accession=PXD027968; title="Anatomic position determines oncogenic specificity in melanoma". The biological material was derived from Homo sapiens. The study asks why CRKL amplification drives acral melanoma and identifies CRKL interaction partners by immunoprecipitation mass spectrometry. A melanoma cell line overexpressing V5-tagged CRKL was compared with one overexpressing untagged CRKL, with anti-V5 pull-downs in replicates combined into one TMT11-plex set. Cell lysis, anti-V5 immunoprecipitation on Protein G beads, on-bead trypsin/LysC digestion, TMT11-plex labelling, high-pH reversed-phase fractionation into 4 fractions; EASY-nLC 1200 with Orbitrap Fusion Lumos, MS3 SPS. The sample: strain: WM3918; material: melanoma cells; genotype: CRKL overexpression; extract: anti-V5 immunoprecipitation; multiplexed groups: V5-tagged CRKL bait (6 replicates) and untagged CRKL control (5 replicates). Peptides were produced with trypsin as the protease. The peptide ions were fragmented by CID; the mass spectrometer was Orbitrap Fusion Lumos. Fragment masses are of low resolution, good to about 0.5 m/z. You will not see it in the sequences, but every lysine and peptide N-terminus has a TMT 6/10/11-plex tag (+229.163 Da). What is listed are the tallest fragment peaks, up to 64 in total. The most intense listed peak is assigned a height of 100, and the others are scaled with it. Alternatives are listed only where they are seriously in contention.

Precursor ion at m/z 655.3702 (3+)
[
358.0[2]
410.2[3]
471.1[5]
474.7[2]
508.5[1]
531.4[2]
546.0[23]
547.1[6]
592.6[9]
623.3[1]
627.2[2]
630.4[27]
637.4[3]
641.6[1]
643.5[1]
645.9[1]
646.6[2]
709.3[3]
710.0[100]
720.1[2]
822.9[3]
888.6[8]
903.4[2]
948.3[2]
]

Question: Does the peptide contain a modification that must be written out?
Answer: Nope.

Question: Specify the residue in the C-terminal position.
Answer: Glycine, i.e. G.

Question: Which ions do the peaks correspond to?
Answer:
b8(2+) 710.0
y5 546.0
b11(2+) 888.6
y5 M+1 547.1
b5(2+) 410.2
b10(2+) 822.9
b7(2+) 531.4
y6 903.4
b6(2+) 474.7
b6 948.3

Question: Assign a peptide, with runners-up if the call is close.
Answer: TFNQVEIKPEMIG
Assignment confidence: 99%

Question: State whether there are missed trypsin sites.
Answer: Missed sites: 0.

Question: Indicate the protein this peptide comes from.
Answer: Small ribosomal subunit protein uS19 (RPS15, P62841), residues 101 to 113.

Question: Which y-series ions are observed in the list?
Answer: y5 and y6.

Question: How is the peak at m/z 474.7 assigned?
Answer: m/z 474.7 is b6(2+): the first 6 residues (TFNQVE), charge 2+.